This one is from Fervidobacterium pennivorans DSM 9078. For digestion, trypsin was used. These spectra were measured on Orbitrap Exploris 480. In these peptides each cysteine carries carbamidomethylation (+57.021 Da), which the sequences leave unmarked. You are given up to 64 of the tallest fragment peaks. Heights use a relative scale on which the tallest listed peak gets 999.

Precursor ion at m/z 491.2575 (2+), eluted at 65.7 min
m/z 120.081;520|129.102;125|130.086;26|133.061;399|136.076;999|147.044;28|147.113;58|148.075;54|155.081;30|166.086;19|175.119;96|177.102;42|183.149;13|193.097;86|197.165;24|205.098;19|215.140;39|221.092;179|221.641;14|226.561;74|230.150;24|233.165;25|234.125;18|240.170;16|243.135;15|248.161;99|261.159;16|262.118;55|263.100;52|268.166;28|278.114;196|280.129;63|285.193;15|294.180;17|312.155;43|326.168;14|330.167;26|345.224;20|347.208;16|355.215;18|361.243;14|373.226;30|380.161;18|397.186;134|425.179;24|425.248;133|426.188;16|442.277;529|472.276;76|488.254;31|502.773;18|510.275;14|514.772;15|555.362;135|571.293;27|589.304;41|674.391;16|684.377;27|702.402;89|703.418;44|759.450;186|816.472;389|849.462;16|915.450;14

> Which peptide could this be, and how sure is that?
KMIDTLFN
Conf.: very high
Not ruled out: none close

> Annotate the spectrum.
120.081 → immonium F
133.061 → y1
280.129 → y2
262.118 → y2-H2O
263.100 → y2-NH3
312.155 → internal IDT-H2O
589.304 → b5
488.254 → b4
373.226 → b3
684.377 → b6-H2O
571.293 → b5-H2O
330.167 → internal IDT
355.215 → b3-H2O

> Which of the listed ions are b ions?
b3, b4 and b5.

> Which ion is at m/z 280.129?
m/z 280.129 is assigned as y2, that is, the last 2 residues (FN), charge 1+.